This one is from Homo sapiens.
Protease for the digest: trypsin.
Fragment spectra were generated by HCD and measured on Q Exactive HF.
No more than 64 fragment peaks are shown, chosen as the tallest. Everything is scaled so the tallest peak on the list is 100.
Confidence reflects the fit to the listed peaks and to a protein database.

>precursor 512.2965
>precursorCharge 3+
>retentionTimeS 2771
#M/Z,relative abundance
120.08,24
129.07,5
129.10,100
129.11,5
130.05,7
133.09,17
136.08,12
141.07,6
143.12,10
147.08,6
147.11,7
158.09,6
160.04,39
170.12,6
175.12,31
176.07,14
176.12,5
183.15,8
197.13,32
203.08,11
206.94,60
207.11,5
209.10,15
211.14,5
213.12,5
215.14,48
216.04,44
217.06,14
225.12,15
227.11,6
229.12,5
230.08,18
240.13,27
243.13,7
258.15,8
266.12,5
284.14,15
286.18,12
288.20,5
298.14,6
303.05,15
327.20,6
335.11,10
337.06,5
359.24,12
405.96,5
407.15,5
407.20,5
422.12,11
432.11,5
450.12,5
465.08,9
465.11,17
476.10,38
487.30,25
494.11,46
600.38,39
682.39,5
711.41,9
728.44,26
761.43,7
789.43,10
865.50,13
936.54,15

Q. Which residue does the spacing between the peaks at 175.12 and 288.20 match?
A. The spacing comes out at 113.08. That corresponds to leucine or isoleucine (L/I), residue mass 113.08.

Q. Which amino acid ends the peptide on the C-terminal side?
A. Arginine (R)

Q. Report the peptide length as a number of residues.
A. A total of 13 residues.

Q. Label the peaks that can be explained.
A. 175.12 -> y1, 288.20 -> y2, 359.24 -> y3, 487.30 -> y4, 600.38 -> y5, 728.44 -> y6, 865.50 -> y7, 936.54 -> y8, 243.13 -> b2, 158.09 -> y1-NH3, 711.41 -> y6-NH3, 225.12 -> b2-H2O, 789.43 -> b7-H2O, 215.14 -> a2

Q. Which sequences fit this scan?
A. ELEKVAHQLQALR - 99%